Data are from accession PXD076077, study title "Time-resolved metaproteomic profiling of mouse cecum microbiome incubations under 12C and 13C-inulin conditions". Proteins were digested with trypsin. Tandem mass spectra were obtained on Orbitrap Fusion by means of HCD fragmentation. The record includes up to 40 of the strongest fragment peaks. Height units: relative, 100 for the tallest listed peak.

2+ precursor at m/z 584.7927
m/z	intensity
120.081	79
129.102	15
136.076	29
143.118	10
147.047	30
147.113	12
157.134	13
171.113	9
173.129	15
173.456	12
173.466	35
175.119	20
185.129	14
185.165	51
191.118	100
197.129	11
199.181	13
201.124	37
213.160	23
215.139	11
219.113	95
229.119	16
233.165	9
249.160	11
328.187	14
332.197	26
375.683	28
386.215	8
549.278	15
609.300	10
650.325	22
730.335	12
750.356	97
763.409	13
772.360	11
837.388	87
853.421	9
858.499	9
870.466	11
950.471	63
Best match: AFLSPWYER, probability 98%
PTMs: none
Formula: C57H77N13O14
Theoretical neutral mass: 1167.5713 Da
Error: -0.4 ppm
Explained intensity: 62%
Bond coverage: 5 of 8
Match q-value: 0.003
Order taken from the database: P5-E8
Peaks accounted for:
120.081	79	immonium F
129.102	15	?
136.076	29	immonium Y
143.118	10	?
147.047	30	?
147.113	12	?
157.134	13	?
171.113	9	?
173.129	15	int LS-28
173.456	12	?
173.466	35	?
175.119	20	y1
185.129	14	?
185.165	51	?
191.118	100	a2
197.129	11	?
199.181	13	?
201.124	37	int LS
213.160	23	?
215.139	11	?
219.113	95	b2
229.119	16	?
233.165	9	?
249.160	11	?
328.187	14	?
332.197	26	b3
375.683	28	y5^2
386.215	8	?
549.278	15	y8^2
609.300	10	?
650.325	22	?
730.335	12	?
750.356	97	y5
763.409	13	?
772.360	11	?
837.388	87	y6
853.421	9	?
858.499	9	?
870.466	11	?
950.471	63	y7